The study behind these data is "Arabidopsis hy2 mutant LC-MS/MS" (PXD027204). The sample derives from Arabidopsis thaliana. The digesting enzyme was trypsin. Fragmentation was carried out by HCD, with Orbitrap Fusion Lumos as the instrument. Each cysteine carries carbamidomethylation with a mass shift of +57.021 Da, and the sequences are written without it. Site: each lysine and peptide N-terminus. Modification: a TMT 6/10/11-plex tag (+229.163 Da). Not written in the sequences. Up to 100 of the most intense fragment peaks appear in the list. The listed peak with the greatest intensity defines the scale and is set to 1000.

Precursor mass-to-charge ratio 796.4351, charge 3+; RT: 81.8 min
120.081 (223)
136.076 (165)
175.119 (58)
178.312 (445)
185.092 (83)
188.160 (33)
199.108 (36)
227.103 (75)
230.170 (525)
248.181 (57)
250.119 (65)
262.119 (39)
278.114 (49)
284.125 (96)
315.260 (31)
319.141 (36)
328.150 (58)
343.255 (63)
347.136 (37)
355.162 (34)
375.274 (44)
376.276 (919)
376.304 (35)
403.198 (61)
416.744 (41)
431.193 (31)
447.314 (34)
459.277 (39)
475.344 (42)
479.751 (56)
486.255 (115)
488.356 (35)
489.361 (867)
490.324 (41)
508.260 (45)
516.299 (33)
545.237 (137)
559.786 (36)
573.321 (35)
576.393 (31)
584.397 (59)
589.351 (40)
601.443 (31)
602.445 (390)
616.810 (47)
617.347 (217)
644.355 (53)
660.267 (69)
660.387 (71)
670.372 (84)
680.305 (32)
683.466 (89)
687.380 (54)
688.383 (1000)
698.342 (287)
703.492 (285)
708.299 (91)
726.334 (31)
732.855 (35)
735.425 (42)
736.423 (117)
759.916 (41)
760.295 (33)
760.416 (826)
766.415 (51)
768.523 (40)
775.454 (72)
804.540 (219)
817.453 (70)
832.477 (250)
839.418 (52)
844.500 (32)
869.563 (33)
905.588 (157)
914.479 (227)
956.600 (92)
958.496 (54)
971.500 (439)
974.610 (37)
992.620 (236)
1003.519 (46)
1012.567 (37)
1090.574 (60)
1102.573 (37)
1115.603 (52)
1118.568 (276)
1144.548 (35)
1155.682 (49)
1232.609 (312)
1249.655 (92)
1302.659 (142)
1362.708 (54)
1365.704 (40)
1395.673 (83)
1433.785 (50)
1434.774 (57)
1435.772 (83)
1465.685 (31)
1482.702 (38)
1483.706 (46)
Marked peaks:
- 376.276: y1 +K
- 489.361: y2 +L
- 602.445: y3 +L
- 703.492: y4 +T
- 804.540: y5 +T
- 905.588: y6 +T
- 992.620: y7 +S
- 1155.682: y8 +Y
- 459.277: b2 +TQ
- 516.299: b3 +G
- 617.347: b4 +T
- 688.383: b5 +A
- 914.479: b7 +PE
- 971.500: b8 +G
- 1118.568: b9 +F
- 1232.609: b10 +N
- 1395.673: b11 +Y
- 1482.702: b12 +S
- 974.610: y7-H2O
- 670.372: b5-H2O
- 1465.685: b12-NH3
- 589.351: a4
- 660.387: a5
- 1090.574: a9
- 199.108: int PE-CO
- 227.103: int PE
- 250.119: int NY-CO
- 262.119: int FN
- 278.114: int NY
- 284.125: int PEG
- 319.141: int GFN
- 355.162: int APEG
- 431.193: int PEGF
- 545.237: int PEGFN
- 708.299: int PEGFNY
- 120.081: F immonium
- 136.076: Y immonium
- 230.170: tag ion
- 1483.706: b12 M+1
What it could be:
- TQGTAPEGFNYSTTTLLK (very strong)
Mods: only the fixed ones
Elemental formula: C101[13C]8H173N23[15N]2O34
Calculated mass: 2386.2786 Da
Matched intensity: 62%
Residues the ladder does not order: T1-Q2, P6-E7